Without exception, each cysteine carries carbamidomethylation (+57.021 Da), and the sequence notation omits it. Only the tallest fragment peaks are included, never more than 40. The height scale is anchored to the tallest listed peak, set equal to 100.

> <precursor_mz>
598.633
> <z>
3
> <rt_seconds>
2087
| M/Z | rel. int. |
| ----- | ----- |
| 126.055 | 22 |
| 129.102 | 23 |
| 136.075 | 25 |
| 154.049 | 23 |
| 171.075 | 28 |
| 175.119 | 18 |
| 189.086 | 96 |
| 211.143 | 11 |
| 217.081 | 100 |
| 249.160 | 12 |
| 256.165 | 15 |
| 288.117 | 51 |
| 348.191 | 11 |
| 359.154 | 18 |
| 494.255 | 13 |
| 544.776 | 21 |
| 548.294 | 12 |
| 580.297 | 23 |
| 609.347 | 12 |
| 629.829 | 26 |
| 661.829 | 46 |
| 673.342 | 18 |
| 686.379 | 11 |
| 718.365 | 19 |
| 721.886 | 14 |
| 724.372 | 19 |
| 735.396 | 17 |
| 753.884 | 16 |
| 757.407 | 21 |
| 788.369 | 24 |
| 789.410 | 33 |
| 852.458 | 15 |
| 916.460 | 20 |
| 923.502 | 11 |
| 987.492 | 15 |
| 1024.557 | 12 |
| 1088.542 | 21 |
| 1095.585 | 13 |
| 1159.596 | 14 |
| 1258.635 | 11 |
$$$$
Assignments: 175.119 is y1+, 673.342 is y5+, 788.369 is y6+, 916.460 is y7+, 987.492 is y8+, 494.255 is y8++, 1088.542 is y9+, 544.776 is y9++, 1159.596 is y10+, 580.297 is y10++, 661.829 is y11++, 718.365 is y12++, 753.884 is y13++, 789.410 is y14++, 217.081 is b2+, 288.117 is b3+, 359.154 is b4+, 609.347 is y5-CH4SO+, 724.372 is y6-CH4SO+, 923.502 is y8-CH4SO+, 1095.585 is y10-CH4SO+, 548.294 is y10-CH4SO++, 629.829 is y11-CH4SO++, 721.886 is y13-CH4SO++, 757.407 is y14-CH4SO++, 189.086 is a2+, 256.165 is internal-AAI, 348.191 is internal-AIY, 136.075 is Y immonium
Peptide call: SEAAIYATAKDTLM(ox)HR
Certainty: 99%
PTMs: oxidation on M14 | Monoisotopic mass: 1792.8778 Da | Explained intensity: 80% | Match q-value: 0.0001 | Protein match: Peptidase M20 dimerisation domain-containing protein (ASPBRDRAFT_164186, A0A1L9U3D3) | Residues: 260-275 | Precursor neutral mass: 1792.877 Da | Order not fixed by the main ion series: S1-E2, T12-H15

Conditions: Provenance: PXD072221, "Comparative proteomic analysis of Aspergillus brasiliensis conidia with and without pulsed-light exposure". Biological source: Aspergillus brasiliensis CBS 101740. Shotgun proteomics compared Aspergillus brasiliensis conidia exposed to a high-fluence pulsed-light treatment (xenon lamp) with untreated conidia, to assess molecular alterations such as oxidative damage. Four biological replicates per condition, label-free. Sample conditions: strain: CBS 101740; material: conidia; treatment: pulsed light; dose: 1.24 J/cm2. Digestion of the proteins employed trypsin. Mass spectrometer: Q Exactive HF.